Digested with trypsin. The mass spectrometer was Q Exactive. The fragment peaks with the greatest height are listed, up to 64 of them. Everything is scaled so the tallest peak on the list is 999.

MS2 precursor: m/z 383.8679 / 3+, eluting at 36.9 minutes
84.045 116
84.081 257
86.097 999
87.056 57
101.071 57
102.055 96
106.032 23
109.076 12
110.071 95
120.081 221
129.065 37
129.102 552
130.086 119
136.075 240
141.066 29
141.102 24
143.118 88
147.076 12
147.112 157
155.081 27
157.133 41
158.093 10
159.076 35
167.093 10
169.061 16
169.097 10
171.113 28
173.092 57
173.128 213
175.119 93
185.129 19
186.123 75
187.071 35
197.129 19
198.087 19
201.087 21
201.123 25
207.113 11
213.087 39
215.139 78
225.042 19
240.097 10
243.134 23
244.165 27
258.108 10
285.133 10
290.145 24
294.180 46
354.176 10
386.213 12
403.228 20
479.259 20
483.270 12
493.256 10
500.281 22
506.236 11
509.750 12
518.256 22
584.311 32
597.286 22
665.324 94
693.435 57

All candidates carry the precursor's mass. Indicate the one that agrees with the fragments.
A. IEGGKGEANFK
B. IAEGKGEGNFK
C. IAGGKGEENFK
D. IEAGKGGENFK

A: IEGGKGEANFK. Counting the matched b and y ions gives 5 for A, 3 for B, 3 for C and 3 for D.

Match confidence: 0.99
Assignments:
- 86.097: Imm-L/I
- 129.102: y1-H2O
- 84.081: Imm-K-NH3
- 120.081: Imm-F
- 147.112: y1
- 130.086: y1-NH3
- 84.045: Imm-E-H2O
- 102.055: Imm-E
- 665.324: y6
- 215.139: a2
- 87.056: Imm-N
- 294.180: y2
- 243.134: b2
- 479.259: y4
- 509.750: y10-H2O^2
- 240.097: internal GEA-H2O
- 258.108: internal GEA